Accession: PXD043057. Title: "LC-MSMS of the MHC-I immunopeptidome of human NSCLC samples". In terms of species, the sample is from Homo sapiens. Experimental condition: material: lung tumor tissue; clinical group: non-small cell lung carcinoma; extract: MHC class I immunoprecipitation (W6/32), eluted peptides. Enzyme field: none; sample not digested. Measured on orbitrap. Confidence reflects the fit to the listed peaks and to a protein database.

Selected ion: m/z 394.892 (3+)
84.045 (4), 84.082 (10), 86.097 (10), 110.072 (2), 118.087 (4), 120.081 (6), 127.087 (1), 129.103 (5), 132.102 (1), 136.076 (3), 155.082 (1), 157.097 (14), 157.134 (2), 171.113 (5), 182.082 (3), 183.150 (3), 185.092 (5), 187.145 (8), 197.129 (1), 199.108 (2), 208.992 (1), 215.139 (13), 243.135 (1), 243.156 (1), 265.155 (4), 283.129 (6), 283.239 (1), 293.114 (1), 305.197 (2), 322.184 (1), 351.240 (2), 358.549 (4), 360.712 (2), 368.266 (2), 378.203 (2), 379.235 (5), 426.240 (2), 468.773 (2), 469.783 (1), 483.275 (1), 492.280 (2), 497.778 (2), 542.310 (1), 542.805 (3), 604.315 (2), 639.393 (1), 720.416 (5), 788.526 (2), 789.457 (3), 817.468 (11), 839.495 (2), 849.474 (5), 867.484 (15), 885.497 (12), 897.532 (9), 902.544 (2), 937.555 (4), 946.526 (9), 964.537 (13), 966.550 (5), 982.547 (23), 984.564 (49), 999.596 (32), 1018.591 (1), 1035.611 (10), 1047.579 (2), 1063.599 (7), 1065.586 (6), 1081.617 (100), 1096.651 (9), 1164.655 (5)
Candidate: TPSGKRYKFV 0.99
PTMs: none
Chemical formula: C55H87N15O14
Monoisotopic mass: 1181.6557 Da
Matched intensity: 47%
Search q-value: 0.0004
Residues whose order the peaks leave open: G4-Y7
Peak identities:
84.082: imm. K-NH3
118.087: y1+
120.081: imm. F
136.076: imm. Y
157.097: internal PS-CO
171.113: a2+
185.092: internal PS
197.129: y3++
199.108: b2+
265.155: y2+
897.532: y7+
966.550: y8-H2O+
984.564: y8+
1047.579: b9-H2O+
1063.599: y9-H2O+
1065.586: b9+
1081.617: y9+